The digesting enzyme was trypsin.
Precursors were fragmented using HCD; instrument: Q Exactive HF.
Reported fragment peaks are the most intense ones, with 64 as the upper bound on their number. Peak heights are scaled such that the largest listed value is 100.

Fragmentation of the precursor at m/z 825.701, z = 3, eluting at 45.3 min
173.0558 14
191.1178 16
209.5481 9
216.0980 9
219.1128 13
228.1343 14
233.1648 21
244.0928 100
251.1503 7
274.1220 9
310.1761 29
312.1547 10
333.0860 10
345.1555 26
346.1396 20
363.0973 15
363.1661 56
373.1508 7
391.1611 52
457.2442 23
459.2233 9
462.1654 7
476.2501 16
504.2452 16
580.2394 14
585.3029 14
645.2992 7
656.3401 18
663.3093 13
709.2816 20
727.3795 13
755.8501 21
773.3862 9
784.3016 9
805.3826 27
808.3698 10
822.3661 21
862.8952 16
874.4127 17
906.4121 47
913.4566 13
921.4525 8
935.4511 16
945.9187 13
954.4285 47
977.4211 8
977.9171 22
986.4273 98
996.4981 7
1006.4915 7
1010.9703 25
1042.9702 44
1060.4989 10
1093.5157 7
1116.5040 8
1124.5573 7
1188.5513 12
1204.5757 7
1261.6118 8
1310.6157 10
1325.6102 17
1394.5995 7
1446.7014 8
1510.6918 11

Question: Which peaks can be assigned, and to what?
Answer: 173.0558 is b2; 191.1178 is int AF-CO; 216.0980 is a3; 219.1128 is int AF; 244.0928 is b3; 274.1220 is int IC[+57.0215]; 310.1761 is y2; 363.0973 is int C[+57.0215]SD; 363.1661 is a4; 373.1508 is b4-H2O; 391.1611 is b4; 457.2442 is y3; 462.1654 is int C[+57.0215]SDV; 476.2501 is a5; 504.2452 is b5; 585.3029 is y4; 656.3401 is y5; 663.3093 is y10(2+); 727.3795 is y6; 755.8501 is y12(2+); 773.3862 is y13-CH4SO(2+); 805.3826 is y13(2+); 862.8952 is y14(2+); 874.4127 is y15-CH4SO(2+); 906.4121 is y15(2+); 913.4566 is y7; 954.4285 is y16-CH4SO(2+); 977.4211 is y16-H2O(2+); 977.9171 is y16-NH3(2+); 986.4273 is y16(2+); 996.4981 is y8-CH4SO; 1010.9703 is y17-CH4SO(2+); 1042.9702 is y17(2+); 1060.4989 is y8; 1116.5040 is y18(2+); 1124.5573 is y9-CH4SO; 1188.5513 is y9; 1261.6118 is y10-CH4SO; 1325.6102 is y10; 1510.6918 is y12

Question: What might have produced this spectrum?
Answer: GDAFIC[+57.0215]SDVGQHQM[+15.9949]WAAQFYK
Confidence: 99%

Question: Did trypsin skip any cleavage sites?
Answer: There are none.